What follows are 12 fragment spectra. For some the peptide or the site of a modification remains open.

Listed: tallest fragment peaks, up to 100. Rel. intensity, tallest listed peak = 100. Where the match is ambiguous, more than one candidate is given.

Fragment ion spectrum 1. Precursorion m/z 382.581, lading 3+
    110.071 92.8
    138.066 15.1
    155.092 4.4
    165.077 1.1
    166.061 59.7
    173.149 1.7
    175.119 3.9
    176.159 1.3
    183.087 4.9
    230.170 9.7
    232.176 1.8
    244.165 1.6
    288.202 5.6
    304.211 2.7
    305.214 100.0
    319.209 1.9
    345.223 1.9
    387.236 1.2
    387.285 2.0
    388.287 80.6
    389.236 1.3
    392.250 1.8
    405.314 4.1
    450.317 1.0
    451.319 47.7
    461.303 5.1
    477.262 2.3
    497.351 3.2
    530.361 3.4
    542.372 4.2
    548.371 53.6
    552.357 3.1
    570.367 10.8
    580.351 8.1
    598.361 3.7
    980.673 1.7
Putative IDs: unknown

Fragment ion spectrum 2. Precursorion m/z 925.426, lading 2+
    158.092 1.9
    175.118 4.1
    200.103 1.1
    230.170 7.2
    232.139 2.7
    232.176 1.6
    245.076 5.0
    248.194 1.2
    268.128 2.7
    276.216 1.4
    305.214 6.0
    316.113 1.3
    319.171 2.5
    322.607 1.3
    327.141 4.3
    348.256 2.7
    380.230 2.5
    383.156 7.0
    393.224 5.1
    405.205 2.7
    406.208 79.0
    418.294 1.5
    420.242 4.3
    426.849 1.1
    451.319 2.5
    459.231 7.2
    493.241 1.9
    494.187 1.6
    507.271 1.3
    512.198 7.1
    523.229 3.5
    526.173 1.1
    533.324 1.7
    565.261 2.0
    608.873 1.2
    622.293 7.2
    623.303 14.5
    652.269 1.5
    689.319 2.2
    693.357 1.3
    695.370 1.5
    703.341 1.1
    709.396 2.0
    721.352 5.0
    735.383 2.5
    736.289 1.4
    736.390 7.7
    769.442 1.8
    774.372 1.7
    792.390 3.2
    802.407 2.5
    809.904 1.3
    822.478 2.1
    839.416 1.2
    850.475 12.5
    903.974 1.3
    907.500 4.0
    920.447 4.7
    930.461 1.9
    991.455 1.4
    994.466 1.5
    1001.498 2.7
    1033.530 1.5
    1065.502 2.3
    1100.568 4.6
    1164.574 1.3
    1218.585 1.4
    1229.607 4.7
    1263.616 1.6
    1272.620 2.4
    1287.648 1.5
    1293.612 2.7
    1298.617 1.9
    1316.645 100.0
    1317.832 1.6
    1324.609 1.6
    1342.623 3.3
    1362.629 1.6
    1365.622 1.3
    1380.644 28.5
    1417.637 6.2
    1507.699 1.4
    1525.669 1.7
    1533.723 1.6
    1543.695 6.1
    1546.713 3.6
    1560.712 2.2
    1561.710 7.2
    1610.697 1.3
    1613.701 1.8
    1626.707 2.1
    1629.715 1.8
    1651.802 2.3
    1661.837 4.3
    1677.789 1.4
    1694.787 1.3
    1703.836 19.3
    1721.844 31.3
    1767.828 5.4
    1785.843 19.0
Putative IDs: unidentified

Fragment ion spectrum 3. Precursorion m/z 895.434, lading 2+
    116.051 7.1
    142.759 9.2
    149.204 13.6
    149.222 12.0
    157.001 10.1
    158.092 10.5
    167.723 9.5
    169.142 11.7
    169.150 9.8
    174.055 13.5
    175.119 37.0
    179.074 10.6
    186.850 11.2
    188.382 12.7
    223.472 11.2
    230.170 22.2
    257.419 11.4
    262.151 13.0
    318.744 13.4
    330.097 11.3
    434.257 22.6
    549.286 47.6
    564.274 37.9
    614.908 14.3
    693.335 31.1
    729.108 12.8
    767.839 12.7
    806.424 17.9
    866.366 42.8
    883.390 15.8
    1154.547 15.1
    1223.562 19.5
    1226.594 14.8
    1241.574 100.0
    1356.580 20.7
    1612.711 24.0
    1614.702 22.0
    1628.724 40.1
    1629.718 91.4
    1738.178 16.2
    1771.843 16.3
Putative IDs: unidentified

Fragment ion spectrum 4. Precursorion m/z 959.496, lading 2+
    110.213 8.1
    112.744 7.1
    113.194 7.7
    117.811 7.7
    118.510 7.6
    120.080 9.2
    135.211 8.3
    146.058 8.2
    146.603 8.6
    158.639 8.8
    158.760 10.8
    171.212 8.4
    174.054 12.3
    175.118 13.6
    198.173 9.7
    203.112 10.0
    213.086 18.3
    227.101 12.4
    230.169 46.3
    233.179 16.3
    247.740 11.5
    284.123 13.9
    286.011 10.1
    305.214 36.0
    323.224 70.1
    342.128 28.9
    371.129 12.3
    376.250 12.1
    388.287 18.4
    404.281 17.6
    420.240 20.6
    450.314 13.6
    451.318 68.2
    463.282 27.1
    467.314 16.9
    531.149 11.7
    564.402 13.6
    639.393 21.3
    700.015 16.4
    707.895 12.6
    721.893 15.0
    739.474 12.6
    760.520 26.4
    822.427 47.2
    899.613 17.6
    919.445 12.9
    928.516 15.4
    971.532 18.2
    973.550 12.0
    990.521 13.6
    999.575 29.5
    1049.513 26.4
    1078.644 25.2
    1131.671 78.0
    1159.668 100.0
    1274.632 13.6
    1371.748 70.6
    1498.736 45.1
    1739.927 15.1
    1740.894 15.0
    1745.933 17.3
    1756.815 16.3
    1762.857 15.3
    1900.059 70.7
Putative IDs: unknown

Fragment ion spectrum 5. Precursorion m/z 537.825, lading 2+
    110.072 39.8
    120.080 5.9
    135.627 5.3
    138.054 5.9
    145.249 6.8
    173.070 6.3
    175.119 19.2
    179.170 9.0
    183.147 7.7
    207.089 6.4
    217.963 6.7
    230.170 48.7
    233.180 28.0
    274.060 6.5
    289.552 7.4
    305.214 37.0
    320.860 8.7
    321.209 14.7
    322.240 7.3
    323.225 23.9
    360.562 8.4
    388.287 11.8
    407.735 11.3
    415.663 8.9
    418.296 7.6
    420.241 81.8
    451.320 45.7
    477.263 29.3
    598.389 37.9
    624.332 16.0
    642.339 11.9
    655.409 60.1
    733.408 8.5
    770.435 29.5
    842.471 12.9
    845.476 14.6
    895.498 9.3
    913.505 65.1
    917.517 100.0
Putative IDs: unidentified

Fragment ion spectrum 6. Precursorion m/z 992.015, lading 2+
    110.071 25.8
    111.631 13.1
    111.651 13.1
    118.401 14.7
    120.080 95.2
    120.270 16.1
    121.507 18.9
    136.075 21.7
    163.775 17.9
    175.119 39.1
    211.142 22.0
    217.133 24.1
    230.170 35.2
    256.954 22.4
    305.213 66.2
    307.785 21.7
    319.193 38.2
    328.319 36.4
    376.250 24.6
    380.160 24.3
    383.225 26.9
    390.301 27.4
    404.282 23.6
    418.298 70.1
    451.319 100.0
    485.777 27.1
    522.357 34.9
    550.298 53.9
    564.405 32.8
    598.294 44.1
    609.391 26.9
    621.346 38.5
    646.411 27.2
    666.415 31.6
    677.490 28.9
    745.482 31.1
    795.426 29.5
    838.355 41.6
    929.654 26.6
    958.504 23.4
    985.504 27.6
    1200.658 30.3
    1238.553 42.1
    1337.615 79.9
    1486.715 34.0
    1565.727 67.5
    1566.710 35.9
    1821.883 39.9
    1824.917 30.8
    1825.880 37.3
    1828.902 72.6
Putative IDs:
#1 [+304.2071]-ILDVASLEALNEC[+45.9877]SR (prob. 70%)
#2 anything else (prob. 30%)
Identified fragments: 175.119 = y1, 305.213 = cleaved tag, 390.301 = a1, 418.298 = b1, 646.411 = b3, 745.482 = b4, 838.355 = y7, 1238.553 = y11, 1337.615 = y12, 1565.727 = y14

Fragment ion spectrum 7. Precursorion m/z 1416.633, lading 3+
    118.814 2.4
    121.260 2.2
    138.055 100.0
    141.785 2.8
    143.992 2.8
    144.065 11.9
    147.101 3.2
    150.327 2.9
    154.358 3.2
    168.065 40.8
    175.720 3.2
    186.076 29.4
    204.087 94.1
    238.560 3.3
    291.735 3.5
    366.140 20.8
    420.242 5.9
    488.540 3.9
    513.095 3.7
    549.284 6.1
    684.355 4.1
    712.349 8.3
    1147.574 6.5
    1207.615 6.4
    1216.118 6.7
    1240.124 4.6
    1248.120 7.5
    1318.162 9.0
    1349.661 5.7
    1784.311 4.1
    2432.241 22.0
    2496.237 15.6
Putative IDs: no confident match

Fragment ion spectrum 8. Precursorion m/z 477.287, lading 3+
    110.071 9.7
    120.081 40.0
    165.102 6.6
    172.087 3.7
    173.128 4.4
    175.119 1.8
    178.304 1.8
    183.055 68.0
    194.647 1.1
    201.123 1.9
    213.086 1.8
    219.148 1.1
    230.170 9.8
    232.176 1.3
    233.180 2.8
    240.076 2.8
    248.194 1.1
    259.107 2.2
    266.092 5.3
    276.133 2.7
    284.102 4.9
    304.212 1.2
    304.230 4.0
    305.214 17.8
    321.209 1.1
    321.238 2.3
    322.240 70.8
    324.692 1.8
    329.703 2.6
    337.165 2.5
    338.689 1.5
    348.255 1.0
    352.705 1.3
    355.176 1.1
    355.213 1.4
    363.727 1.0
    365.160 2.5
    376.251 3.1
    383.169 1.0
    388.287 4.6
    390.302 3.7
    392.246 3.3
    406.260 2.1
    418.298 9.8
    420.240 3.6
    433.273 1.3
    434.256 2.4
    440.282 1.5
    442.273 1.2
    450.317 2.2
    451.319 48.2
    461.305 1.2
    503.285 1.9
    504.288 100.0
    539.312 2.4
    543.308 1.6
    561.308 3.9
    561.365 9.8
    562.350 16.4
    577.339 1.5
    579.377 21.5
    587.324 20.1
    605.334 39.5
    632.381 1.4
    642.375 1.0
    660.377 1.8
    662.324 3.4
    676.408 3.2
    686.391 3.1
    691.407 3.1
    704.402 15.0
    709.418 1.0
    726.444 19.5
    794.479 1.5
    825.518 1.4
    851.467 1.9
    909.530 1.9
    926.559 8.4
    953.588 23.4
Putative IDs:
#1 (+304.21)-ARGDFQK(+304.21) (prob. 45%)
#2 anything else (prob. 55%)
Identified fragments: 120.081 = immonium F, 305.214 = cleaved tag, 348.255 = a1, 352.705 = b4^2+, 355.213 = y3-NH3^2+, 363.727 = y3^2+, 376.251 = b1, 451.319 = y1, 561.365 = y2-H2O, 562.350 = y2-NH3, 579.377 = y2, 676.408 = a4, 686.391 = b4-H2O, 704.402 = b4, 709.418 = y3-NH3, 726.444 = y3, 851.467 = b5

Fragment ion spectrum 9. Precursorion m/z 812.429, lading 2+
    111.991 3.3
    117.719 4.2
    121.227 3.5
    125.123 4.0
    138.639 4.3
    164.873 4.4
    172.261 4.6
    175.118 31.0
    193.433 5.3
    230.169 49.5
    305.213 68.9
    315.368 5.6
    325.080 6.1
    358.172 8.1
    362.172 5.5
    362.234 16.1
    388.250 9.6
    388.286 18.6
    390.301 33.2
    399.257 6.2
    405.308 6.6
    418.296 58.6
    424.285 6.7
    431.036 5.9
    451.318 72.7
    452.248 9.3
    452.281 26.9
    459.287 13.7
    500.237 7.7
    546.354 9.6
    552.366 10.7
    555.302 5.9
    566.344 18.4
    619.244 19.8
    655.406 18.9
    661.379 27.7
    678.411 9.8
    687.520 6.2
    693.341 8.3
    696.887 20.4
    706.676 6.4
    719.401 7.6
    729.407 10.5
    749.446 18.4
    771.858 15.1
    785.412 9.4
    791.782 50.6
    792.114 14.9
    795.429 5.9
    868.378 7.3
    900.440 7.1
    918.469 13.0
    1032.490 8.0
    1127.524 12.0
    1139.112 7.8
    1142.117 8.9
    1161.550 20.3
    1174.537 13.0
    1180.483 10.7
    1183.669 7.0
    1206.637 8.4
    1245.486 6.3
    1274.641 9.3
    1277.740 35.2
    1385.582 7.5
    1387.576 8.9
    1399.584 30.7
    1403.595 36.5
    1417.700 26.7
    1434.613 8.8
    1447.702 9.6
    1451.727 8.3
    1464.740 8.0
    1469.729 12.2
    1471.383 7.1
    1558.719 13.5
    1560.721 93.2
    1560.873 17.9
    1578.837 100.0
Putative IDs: not identified

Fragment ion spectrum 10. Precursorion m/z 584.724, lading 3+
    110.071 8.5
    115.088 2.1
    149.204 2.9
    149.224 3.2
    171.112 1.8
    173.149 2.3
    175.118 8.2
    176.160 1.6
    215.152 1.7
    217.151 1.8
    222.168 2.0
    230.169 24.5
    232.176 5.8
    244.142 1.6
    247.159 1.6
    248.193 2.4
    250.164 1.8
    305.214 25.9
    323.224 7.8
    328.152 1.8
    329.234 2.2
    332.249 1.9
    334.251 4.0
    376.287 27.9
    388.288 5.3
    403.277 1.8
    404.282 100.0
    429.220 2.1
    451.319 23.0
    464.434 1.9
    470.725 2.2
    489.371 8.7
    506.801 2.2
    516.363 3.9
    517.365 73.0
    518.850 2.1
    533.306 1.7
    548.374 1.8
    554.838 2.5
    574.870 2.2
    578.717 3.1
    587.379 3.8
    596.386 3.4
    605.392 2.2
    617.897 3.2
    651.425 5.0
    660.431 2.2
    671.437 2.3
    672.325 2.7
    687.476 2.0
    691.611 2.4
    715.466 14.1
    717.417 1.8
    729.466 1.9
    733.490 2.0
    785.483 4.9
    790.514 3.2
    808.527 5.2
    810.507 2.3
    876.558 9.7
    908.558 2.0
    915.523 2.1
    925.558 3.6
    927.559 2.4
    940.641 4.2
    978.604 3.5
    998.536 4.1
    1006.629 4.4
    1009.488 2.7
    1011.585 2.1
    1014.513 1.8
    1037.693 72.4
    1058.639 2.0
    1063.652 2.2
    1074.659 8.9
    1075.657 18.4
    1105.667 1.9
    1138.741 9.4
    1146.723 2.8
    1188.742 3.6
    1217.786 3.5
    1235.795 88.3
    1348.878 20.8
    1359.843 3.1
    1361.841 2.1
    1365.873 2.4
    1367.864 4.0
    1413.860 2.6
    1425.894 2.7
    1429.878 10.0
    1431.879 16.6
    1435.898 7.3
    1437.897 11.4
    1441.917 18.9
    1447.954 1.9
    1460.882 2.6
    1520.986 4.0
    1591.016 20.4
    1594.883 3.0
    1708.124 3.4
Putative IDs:
#1 (+304.21)-VIPTPGK(+304.21)K(+304.21) (prob. 80%)
#2 (+304.21)-VIPTK(+304.21)GPK(+304.21) (prob. 5%)
Identified fragments for the leading candidate: 305.214 = cleaved tag, 376.287 = a1, 404.282 = b1, 451.319 = y1, 489.371 = a2, 517.365 = b2, 578.717 = precursor-H2O^3+, 587.379 = internal-PGK(+304.21), 651.425 = b7^2+, 715.466 = b4, 785.483 = internal-PTPGK(+304.21), 940.641 = y3, 1037.693 = y4, 1138.741 = y5, 1217.786 = y6-H2O, 1235.795 = y6, 1348.878 = y7

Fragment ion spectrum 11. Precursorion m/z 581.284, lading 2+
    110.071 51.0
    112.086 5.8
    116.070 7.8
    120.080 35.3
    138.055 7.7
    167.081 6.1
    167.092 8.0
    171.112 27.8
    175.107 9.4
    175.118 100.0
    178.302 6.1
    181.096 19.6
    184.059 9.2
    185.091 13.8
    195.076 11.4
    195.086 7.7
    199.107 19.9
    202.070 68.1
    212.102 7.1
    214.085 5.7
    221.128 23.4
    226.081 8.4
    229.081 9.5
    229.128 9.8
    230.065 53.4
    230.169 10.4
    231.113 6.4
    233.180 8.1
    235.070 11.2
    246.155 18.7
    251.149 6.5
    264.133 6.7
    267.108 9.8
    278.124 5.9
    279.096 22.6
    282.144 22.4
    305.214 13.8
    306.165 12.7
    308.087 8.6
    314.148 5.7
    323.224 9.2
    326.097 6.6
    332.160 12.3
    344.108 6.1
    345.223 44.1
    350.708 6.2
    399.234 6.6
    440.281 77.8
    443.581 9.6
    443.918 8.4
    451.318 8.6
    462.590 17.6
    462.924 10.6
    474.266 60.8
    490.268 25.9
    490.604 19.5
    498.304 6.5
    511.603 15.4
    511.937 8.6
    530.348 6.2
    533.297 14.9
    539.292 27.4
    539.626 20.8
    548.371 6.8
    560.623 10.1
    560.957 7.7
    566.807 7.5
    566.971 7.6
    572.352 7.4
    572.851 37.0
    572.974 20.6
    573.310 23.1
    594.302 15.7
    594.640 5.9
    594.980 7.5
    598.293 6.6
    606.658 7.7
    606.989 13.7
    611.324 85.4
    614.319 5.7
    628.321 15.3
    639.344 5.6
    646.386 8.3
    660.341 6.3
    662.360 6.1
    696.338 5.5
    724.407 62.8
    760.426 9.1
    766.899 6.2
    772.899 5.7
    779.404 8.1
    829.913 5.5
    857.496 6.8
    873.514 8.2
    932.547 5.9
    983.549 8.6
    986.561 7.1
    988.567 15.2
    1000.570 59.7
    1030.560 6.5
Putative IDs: not identified

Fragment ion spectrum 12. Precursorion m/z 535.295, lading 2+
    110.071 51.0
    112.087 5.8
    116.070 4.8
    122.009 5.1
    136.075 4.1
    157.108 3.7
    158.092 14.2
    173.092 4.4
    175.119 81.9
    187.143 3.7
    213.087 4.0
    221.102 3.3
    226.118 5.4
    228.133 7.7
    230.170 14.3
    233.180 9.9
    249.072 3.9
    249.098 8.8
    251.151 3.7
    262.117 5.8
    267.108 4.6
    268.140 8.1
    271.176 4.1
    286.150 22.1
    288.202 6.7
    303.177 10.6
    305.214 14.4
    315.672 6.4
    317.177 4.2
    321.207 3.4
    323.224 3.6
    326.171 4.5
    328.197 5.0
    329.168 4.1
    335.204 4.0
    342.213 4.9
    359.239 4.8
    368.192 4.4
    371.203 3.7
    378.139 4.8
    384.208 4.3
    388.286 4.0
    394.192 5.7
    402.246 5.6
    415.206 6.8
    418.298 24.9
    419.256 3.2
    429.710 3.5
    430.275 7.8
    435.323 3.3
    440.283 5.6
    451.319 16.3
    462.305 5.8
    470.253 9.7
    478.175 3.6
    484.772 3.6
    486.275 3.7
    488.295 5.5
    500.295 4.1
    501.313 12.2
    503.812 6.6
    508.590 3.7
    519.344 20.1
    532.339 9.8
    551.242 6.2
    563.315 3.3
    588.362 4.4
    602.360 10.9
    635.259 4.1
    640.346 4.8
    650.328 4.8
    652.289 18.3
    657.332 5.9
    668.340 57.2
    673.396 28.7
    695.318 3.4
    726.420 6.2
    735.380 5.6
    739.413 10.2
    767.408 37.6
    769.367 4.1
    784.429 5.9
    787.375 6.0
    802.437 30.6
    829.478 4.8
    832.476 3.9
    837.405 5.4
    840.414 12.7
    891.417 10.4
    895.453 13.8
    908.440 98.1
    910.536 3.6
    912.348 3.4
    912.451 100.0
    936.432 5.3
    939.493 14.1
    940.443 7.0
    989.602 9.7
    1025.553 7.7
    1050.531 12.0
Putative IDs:
#1 [+304.2071]-ITC[+45.9877]LGGR (prob. 35%)
#2 anything else (prob. 65%)
Identified fragments: 112.087 = immonium R-NH3, 157.108 = y1-H2O, 158.092 = y1-NH3, 175.119 = y1, 228.133 = internal-LGG, 305.214 = cleaved tag, 402.246 = y4, 418.298 = b1, 519.344 = b2, 551.242 = y5, 635.259 = y6-NH3, 640.346 = a3, 650.328 = b3-H2O, 652.289 = y6, 668.340 = b3

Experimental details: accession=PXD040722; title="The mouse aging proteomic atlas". Taxon: Mus musculus. Cleavage enzyme: trypsin. The measurements were made on Orbitrap Fusion Lumos.